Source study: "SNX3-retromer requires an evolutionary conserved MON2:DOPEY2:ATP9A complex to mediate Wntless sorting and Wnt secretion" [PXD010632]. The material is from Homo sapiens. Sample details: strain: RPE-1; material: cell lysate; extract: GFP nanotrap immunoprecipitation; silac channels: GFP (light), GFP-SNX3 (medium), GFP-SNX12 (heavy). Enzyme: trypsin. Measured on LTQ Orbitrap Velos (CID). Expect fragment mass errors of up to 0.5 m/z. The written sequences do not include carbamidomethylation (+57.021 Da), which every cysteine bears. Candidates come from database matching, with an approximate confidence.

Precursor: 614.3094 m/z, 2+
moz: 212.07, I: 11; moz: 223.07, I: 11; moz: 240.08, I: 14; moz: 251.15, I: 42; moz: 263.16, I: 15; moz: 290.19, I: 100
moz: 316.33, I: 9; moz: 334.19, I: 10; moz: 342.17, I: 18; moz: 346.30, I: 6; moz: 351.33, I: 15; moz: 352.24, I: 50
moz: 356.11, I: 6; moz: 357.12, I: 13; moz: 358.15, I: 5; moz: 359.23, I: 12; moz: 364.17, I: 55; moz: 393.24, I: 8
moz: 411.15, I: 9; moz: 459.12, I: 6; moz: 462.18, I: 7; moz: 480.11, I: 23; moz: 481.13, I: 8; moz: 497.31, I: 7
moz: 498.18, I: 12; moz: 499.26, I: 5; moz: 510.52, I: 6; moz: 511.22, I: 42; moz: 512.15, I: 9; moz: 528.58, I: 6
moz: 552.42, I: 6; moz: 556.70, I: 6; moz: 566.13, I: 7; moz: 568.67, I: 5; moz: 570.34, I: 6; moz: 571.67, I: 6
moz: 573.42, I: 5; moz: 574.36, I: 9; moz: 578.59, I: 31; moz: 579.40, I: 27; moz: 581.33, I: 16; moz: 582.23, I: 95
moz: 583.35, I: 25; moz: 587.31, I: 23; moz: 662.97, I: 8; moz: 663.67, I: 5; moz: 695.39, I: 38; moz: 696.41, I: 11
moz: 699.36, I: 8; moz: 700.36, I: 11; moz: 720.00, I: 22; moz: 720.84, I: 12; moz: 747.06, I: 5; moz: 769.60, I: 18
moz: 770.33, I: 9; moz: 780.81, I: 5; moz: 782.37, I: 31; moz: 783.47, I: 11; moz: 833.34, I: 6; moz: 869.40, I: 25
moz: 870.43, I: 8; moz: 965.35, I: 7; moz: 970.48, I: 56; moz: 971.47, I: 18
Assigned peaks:
351.33  y3
511.22  y4
582.23  y5
695.39  y6
782.37  y7
869.40  y8
970.48  y9
359.23  b3
334.19  y3-NH3
240.08  b2-H2O
342.17  b3-NH3
699.36  b7-H2O
700.36  b7-NH3
512.15  y4 M+1
583.35  y5 M+1
696.41  y6 M+1
783.47  y7 M+1
870.43  y8 M+1
971.47  y9 M+1
Candidates, best first:
* QETSSLACGLR[+6.0201] [secure]
Modifications: a heavy SILAC label on R11
Elemental formula: C42[13C]6H84N16O19S
Calculated mass: 1226.6021 Da
Precursor error: +1.8 ppm
Intensity explained: 41%
Bonds covered: 7 of 10